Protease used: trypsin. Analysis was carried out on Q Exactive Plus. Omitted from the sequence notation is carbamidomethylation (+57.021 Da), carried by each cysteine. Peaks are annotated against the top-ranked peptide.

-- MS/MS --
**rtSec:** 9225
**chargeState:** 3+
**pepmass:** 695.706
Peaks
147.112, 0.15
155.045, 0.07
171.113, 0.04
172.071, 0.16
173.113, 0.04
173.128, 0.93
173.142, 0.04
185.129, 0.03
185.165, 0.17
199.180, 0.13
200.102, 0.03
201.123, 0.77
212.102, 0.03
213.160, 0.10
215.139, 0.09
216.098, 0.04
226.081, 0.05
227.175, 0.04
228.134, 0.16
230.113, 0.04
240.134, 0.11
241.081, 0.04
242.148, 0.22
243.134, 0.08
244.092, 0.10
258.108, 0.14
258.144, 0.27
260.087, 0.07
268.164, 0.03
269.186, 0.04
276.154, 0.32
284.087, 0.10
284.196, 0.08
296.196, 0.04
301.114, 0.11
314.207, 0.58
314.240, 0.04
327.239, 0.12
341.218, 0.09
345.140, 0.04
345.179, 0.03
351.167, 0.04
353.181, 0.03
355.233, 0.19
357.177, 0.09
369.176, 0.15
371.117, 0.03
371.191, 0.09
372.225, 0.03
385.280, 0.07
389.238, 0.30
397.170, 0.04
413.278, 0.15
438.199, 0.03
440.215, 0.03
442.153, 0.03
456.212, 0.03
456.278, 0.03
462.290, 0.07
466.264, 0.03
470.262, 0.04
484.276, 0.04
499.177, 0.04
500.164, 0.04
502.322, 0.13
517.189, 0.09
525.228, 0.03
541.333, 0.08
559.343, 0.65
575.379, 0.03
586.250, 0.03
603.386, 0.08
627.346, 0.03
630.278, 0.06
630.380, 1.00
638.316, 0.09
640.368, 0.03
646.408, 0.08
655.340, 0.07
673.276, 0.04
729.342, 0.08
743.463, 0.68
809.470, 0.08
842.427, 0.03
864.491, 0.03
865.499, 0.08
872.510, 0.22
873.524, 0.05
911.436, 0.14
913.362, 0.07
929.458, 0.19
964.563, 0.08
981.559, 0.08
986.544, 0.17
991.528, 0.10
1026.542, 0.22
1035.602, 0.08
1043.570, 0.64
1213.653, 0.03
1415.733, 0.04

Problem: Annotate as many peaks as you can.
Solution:
* 147.112 = y1
* 276.154 = y2
* 389.238 = y3
* 502.322 = y4
* 559.343 = y5
* 630.380 = y6
* 743.463 = y7
* 872.510 = y8
* 986.544 = y9
* 1043.570 = y10
* 1415.733 = y14
* 201.123 = b2
* 314.207 = b3
* 413.278 = b4
* 541.333 = b5
* 929.458 = b9
* 258.144 = y2-H2O
* 1026.542 = y10-NH3
* 296.196 = b3-H2O
* 911.436 = b9-H2O
* 173.128 = a2
* 385.280 = a4
* 171.113 = GI internal
* 172.071 = GN internal
* 185.129 = LA internal
* 185.165 = VL-CO internal
* 199.180 = LI-CO internal
* 213.160 = VL internal
* 215.139 = EL-CO internal
* 216.098 = NE-CO internal
* 226.081 = NE-H2O internal
* 227.175 = LI internal
* 228.134 = VQ internal
* 230.113 = QE-CO internal
* 242.148 = LAG internal
* 243.134 = EL internal
* 244.092 = NE internal
* 258.108 = QE internal
* 260.087 = SDG internal
* 284.196 = GLI internal
* 301.114 = GNE internal
* 341.218 = LVQ internal
* 345.140 = QES internal
* 355.233 = LAGL internal
* 357.177 = VQE internal
* 371.191 = ELAG internal
* 470.262 = LVQE internal

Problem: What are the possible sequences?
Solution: TVLVQESDGIGNELAGLIEK
P(correct): 99%